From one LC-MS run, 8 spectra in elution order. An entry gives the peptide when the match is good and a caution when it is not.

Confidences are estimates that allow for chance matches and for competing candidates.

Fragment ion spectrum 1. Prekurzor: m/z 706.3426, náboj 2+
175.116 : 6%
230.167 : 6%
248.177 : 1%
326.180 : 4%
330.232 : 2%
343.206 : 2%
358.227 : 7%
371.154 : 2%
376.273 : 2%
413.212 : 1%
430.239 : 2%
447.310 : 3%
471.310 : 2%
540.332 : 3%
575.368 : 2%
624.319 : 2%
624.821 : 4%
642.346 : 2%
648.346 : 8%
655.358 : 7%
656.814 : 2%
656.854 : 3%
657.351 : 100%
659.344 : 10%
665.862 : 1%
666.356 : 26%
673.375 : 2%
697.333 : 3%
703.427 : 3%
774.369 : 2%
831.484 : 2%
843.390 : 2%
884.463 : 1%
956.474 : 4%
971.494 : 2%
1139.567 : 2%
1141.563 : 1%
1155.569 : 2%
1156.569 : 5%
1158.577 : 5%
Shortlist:
* (tmt)-QLS(ph)DTQSPAR (confident)
Modified residues: a TMT 6/10/11-plex tag on the N-terminus and phosphorylation on S3; Share of listed intensity explained: 68%; Order not shown by the fragments: T5-Q6, P8-A9
Assigned peaks:
175.116 : 6% "y1"
230.167 : 6% "whole tag"
248.177 : 1% "?"
326.180 : 4% "y3-NH3"
330.232 : 2% "a1"
343.206 : 2% "y3"
358.227 : 7% "b1"
371.154 : 2% "?"
376.273 : 2% "?"
413.212 : 1% "y4-NH3"
430.239 : 2% "y4"
447.310 : 3% "?"
471.310 : 2% "b2"
540.332 : 3% "b3-H3PO4"
575.368 : 2% "?"
624.319 : 2% "?"
624.821 : 4% "?"
642.346 : 2% "?"
648.346 : 8% "?"
655.358 : 7% "b4-H3PO4"
656.814 : 2% "?"
656.854 : 3% "?"
657.351 : 100% "prec-H3PO4++"
659.344 : 10% "y6"
665.862 : 1% "?"
666.356 : 26% "?"
673.375 : 2% "?"
697.333 : 3% "prec-H2O++"
703.427 : 3% "?"
774.369 : 2% "y7"
831.484 : 2% "?"
843.390 : 2% "y8-H3PO4"
884.463 : 1% "b6-H3PO4"
956.474 : 4% "y9-H3PO4"
971.494 : 2% "b7-H3PO4"
1139.567 : 2% "?"
1141.563 : 1% "?"
1155.569 : 2% "?"
1156.569 : 5% "?"
1158.577 : 5% "?"

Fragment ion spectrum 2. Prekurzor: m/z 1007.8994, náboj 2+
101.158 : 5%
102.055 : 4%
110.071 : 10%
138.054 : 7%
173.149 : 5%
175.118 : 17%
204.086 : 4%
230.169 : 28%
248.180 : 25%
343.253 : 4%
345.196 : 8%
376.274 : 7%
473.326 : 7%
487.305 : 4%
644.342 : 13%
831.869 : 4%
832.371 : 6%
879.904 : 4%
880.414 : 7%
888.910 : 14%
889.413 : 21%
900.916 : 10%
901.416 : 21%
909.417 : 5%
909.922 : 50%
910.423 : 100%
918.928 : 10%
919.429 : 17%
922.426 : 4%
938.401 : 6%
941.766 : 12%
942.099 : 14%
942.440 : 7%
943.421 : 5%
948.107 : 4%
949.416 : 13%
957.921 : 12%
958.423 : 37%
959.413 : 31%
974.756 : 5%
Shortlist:
* (tmt)-LGEDS(ph)S(ph)DEEEGFRR (fairly confident)
Modified residues: a TMT 6/10/11-plex tag on the N-terminus, phosphorylation on S5 and phosphorylation on S6; Share of listed intensity explained: 13%; Order not shown by the fragments: G2-D4, S5-D7, E8-R13
Assigned peaks:
101.158 : 5% "?"
102.055 : 4% "imm. E"
110.071 : 10% "?"
138.054 : 7% "?"
173.149 : 5% "?"
175.118 : 17% "y1"
204.086 : 4% "?"
230.169 : 28% "whole tag"
248.180 : 25% "?"
343.253 : 4% "b1"
345.196 : 8% "?"
376.274 : 7% "?"
473.326 : 7% "?"
487.305 : 4% "?"
644.342 : 13% "b4"
831.869 : 4% "?"
832.371 : 6% "?"
879.904 : 4% "?"
880.414 : 7% "?"
888.910 : 14% "?"
889.413 : 21% "?"
900.916 : 10% "?"
901.416 : 21% "?"
909.417 : 5% "?"
909.922 : 50% "?"
910.423 : 100% "?"
918.928 : 10% "?"
919.429 : 17% "?"
922.426 : 4% "y7"
938.401 : 6% "?"
941.766 : 12% "?"
942.099 : 14% "?"
942.440 : 7% "?"
943.421 : 5% "?"
948.107 : 4% "?"
949.416 : 13% "?"
957.921 : 12% "?"
958.423 : 37% "?"
959.413 : 31% "?"
974.756 : 5% "?"

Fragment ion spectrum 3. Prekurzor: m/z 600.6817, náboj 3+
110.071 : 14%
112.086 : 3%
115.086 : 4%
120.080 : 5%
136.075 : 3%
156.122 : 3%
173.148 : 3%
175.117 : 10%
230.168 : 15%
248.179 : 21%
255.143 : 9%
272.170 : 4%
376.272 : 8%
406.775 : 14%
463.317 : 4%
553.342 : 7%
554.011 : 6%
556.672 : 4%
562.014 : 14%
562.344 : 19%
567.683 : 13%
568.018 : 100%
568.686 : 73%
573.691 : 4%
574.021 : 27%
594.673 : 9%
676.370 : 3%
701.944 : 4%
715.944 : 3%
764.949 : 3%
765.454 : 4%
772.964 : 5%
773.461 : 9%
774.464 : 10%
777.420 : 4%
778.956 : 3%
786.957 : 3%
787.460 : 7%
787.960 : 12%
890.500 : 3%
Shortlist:
* (tmt)-RK(tmt)S(ph)LTFTGVPR (confident)
Modified residues: a TMT 6/10/11-plex tag on the N-terminus, a TMT 6/10/11-plex tag on K2 and phosphorylation on S3; Share of listed intensity explained: 40%; Order not shown by the fragments: R1-S3, F6-V9
Assigned peaks:
110.071 : 14% "?"
112.086 : 3% "imm. R-NH3"
115.086 : 4% "?"
120.080 : 5% "imm. F"
136.075 : 3% "?"
156.122 : 3% "?"
173.148 : 3% "?"
175.117 : 10% "y1"
230.168 : 15% "whole tag"
248.179 : 21% "?"
255.143 : 9% "y2-NH3"
272.170 : 4% "y2"
376.272 : 8% "?"
406.775 : 14% "b3-H3PO4++"
463.317 : 4% "b4-H3PO4++"
553.342 : 7% "?"
554.011 : 6% "?"
556.672 : 4% "?"
562.014 : 14% "?"
562.344 : 19% "?"
567.683 : 13% "?"
568.018 : 100% "prec-H3PO4+++"
568.686 : 73% "?"
573.691 : 4% "?"
574.021 : 27% "?"
594.673 : 9% "prec-H2O+++"
676.370 : 3% "y6"
701.944 : 4% "?"
715.944 : 3% "b9-H3PO4++"
764.949 : 3% "?"
765.454 : 4% "?"
772.964 : 5% "?"
773.461 : 9% "?"
774.464 : 10% "?"
777.420 : 4% "y7"
778.956 : 3% "?"
786.957 : 3% "?"
787.460 : 7% "?"
787.960 : 12% "?"
890.500 : 3% "y8"

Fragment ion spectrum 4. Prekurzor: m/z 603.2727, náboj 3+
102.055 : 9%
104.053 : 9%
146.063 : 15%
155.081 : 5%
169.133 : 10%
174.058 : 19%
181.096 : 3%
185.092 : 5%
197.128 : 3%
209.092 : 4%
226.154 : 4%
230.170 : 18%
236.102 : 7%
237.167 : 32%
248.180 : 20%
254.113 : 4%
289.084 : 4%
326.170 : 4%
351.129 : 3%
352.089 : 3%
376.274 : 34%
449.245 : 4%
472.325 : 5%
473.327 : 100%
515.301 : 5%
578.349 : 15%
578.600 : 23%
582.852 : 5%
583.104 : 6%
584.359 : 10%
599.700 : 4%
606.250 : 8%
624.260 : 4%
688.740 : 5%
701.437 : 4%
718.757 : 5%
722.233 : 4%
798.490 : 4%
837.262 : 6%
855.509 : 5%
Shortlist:
* (ac)-MDPSS(ph)PSEGPVEPK(tmt) (leaning)
* (ac)-MDPSSPS(ph)EGPVEPK(tmt) (doubtful)
* (ac)-MDPS(ph)SPSEGPVEPK(tmt) (doubtful)
The peaks do not settle the modification site.
Assigned peaks (first sequence):
102.055 : 9% "imm. E"
104.053 : 9% "imm. M"
146.063 : 15% "a1"
155.081 : 5% "GP internal"
169.133 : 10% "PV-CO internal"
174.058 : 19% "b1"
181.096 : 3% "?"
185.092 : 5% "PS internal"
197.128 : 3% "PV internal"
209.092 : 4% "?"
226.154 : 4% "?"
230.170 : 18% "whole tag"
236.102 : 7% "?"
237.167 : 32% "y2++"
248.180 : 20% "?"
254.113 : 4% "?"
289.084 : 4% "b2"
326.170 : 4% "PVE internal"
351.129 : 3% "?"
352.089 : 3% "PSS(ph) internal"
376.274 : 34% "y1"
449.245 : 4% "?"
472.325 : 5% "?"
473.327 : 100% "y2"
515.301 : 5% "?"
578.349 : 15% "?"
578.600 : 23% "?"
582.852 : 5% "?"
583.104 : 6% "?"
584.359 : 10% "y3-H2O"
599.700 : 4% "?"
606.250 : 8% "?"
624.260 : 4% "?"
688.740 : 5% "?"
701.437 : 4% "y4"
718.757 : 5% "?"
722.233 : 4% "?"
798.490 : 4% "y5"
837.262 : 6% "?"
855.509 : 5% "y6"

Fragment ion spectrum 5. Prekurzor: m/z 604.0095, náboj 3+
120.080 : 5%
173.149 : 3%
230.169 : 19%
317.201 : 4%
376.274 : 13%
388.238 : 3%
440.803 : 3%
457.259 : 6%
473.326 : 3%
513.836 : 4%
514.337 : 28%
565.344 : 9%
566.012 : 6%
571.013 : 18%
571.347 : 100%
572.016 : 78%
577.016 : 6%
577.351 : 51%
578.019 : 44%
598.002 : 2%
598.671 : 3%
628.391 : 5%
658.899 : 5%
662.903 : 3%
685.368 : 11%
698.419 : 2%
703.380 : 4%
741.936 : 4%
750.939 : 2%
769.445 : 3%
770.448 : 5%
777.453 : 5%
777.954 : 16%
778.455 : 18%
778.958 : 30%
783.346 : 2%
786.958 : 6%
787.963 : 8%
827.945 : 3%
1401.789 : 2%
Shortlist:
* (tmt)-SAS(ph)LDFFK(tmt)K(tmt) (confident)
Modified residues: a TMT 6/10/11-plex tag on the N-terminus, phosphorylation on S3, a TMT 6/10/11-plex tag on K8 and a TMT 6/10/11-plex tag on K9; Share of listed intensity explained: 39%; Order not shown by the fragments: L4-D5, F7-K8
Assigned peaks:
120.080 : 5% "imm. F"
173.149 : 3% "?"
230.169 : 19% "whole tag"
317.201 : 4% "b1"
376.274 : 13% "y1"
388.238 : 3% "b2"
440.803 : 3% "y3++"
457.259 : 6% "b3-H3PO4"
473.326 : 3% "?"
513.836 : 4% "?"
514.337 : 28% "y4++"
565.344 : 9% "?"
566.012 : 6% "?"
571.013 : 18% "?"
571.347 : 100% "prec-H3PO4+++"
572.016 : 78% "?"
577.016 : 6% "?"
577.351 : 51% "?"
578.019 : 44% "?"
598.002 : 2% "prec-H2O+++"
598.671 : 3% "?"
628.391 : 5% "y6++"
658.899 : 5% "?"
662.903 : 3% "y7-H3PO4++"
685.368 : 11% "b5-H3PO4"
698.419 : 2% "y8-H3PO4++"
703.380 : 4% "y7-NH3++"
741.936 : 4% "?"
750.939 : 2% "?"
769.445 : 3% "?"
770.448 : 5% "?"
777.453 : 5% "?"
777.954 : 16% "?"
778.455 : 18% "?"
778.958 : 30% "?"
783.346 : 2% "b5"
786.958 : 6% "?"
787.963 : 8% "?"
827.945 : 3% "?"
1401.789 : 2% "?"

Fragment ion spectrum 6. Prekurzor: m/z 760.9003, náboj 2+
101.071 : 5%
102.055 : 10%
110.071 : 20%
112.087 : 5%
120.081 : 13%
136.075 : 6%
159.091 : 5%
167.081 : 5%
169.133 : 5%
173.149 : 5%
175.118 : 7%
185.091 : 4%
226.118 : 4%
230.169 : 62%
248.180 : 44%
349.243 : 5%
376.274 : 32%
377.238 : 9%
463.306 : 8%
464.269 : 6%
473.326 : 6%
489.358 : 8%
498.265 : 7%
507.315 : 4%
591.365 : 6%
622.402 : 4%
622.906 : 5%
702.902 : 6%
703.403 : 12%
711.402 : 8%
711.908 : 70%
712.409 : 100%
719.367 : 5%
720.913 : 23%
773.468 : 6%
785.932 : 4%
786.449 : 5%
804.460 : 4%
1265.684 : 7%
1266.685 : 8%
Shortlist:
* (tmt)-FSWS(ph)IQSK(tmt) (confident)
Modified residues: a TMT 6/10/11-plex tag on the N-terminus, phosphorylation on S4 and a TMT 6/10/11-plex tag on K8; Share of listed intensity explained: 59%; Order not shown by the fragments: W3-I5
Assigned peaks:
101.071 : 5% "imm. Q"
102.055 : 10% "?"
110.071 : 20% "?"
112.087 : 5% "?"
120.081 : 13% "imm. F"
136.075 : 6% "?"
159.091 : 5% "imm. W"
167.081 : 5% "?"
169.133 : 5% "?"
173.149 : 5% "?"
175.118 : 7% "?"
185.091 : 4% "?"
226.118 : 4% "?"
230.169 : 62% "whole tag"
248.180 : 44% "?"
349.243 : 5% "a1"
376.274 : 32% "y1"
377.238 : 9% "b1"
463.306 : 8% "y2"
464.269 : 6% "b2"
473.326 : 6% "?"
489.358 : 8% "?"
498.265 : 7% "?"
507.315 : 4% "?"
591.365 : 6% "y3"
622.402 : 4% "?"
622.906 : 5% "?"
702.902 : 6% "?"
703.403 : 12% "?"
711.402 : 8% "?"
711.908 : 70% "prec-H3PO4++"
712.409 : 100% "prec-H3PO4++ M+1"
719.367 : 5% "b4-H3PO4"
720.913 : 23% "?"
773.468 : 6% "y5-H3PO4"
785.932 : 4% "?"
786.449 : 5% "?"
804.460 : 4% "?"
1265.684 : 7% "?"
1266.685 : 8% "?"

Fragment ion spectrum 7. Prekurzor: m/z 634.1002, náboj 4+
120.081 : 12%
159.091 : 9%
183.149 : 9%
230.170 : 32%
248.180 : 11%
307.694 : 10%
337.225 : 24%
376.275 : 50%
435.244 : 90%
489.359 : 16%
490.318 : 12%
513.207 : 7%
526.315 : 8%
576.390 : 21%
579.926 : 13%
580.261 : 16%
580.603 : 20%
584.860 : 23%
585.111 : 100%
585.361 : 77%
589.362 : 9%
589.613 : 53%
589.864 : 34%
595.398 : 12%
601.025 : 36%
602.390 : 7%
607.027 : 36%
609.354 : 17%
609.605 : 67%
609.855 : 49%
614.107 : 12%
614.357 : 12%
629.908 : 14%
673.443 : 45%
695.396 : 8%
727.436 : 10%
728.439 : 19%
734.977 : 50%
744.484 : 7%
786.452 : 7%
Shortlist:
* (tmt)-LDRWS(ph)PIS(ph)TIK(tmt)IEK(tmt) (leaning)
* (tmt)-LDRWS(ph)PIST(ph)IK(tmt)IEK(tmt) (doubtful)
The peaks do not settle the modification site.
Assigned peaks (first sequence):
120.081 : 12% "?"
159.091 : 9% "imm. W"
183.149 : 9% "?"
230.170 : 32% "whole tag"
248.180 : 11% "?"
307.694 : 10% "b3++"
337.225 : 24% "?"
376.275 : 50% "y1"
435.244 : 90% "b5-H3PO4++"
489.359 : 16% "?"
490.318 : 12% "?"
513.207 : 7% "?"
526.315 : 8% "?"
576.390 : 21% "?"
579.926 : 13% "?"
580.261 : 16% "?"
580.603 : 20% "?"
584.860 : 23% "?"
585.111 : 100% "?"
585.361 : 77% "?"
589.362 : 9% "?"
589.613 : 53% "?"
589.864 : 34% "?"
595.398 : 12% "y6++"
601.025 : 36% "?"
602.390 : 7% "?"
607.027 : 36% "?"
609.354 : 17% "?"
609.605 : 67% "prec-H3PO4++++"
609.855 : 49% "prec-H3PO4++++ M+1"
614.107 : 12% "?"
614.357 : 12% "?"
629.908 : 14% "y7-H3PO4++"
673.443 : 45% "?"
695.396 : 8% "?"
727.436 : 10% "?"
728.439 : 19% "?"
734.977 : 50% "y9-H3PO4++"
744.484 : 7% "?"
786.452 : 7% "?"

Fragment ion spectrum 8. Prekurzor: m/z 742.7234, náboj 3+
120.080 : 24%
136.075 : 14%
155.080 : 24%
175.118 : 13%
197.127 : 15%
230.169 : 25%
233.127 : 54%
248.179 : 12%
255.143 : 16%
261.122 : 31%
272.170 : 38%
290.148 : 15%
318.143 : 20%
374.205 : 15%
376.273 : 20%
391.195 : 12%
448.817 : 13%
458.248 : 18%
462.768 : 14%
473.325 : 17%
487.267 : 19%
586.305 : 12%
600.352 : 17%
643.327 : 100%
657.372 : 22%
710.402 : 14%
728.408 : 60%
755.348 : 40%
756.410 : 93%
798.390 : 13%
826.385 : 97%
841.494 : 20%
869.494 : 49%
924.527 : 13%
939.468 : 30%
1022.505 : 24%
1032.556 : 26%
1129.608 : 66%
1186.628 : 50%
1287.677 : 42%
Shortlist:
* (tmt)-TS(ph)SLGAITGPYLIGQWPR (tentative)
* (tmt)-TSS(ph)LGAITGPYLIGQWPR (tentative)
* (tmt)-T(ph)SSLGAITGPYLIGQWPR (doubtful)
The peaks do not settle the modification site.
Assigned peaks (first sequence):
120.080 : 24% "?"
136.075 : 14% "imm. Y"
155.080 : 24% "GP internal"
175.118 : 13% "y1"
197.127 : 15% "?"
230.169 : 25% "whole tag"
233.127 : 54% "PY-CO internal"
248.179 : 12% "?"
255.143 : 16% "y2-NH3"
261.122 : 31% "PY internal"
272.170 : 38% "y2"
290.148 : 15% "?"
318.143 : 20% "GPY internal"
374.205 : 15% "PYL internal"
376.273 : 20% "?"
391.195 : 12% "?"
448.817 : 13% "?"
458.248 : 18% "y3"
462.768 : 14% "?"
473.325 : 17% "?"
487.267 : 19% "b3-H3PO4"
586.305 : 12% "y4"
600.352 : 17% "b4-H3PO4"
643.327 : 100% "y5"
657.372 : 22% "b5-H3PO4"
710.402 : 14% "?"
728.408 : 60% "b6-H3PO4"
755.348 : 40% "b5"
756.410 : 93% "y6"
798.390 : 13% "a6"
826.385 : 97% "b6"
841.494 : 20% "b7-H3PO4"
869.494 : 49% "y7"
924.527 : 13% "?"
939.468 : 30% "b7"
1022.505 : 24% "b8-H2O"
1032.556 : 26% "y8"
1129.608 : 66% "y9"
1186.628 : 50% "y10"
1287.677 : 42% "y11"

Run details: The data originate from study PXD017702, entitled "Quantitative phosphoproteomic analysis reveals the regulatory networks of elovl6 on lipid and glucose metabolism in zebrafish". Sample species: Danio rerio. Experimental condition: material: liver; extract: IMAC phosphopeptide enrichment; tmt mix: wild type and elovl6 knockout livers. Digest: trypsin. Acquisition details: instrument Q Exactive Plus, fragmentation HCD.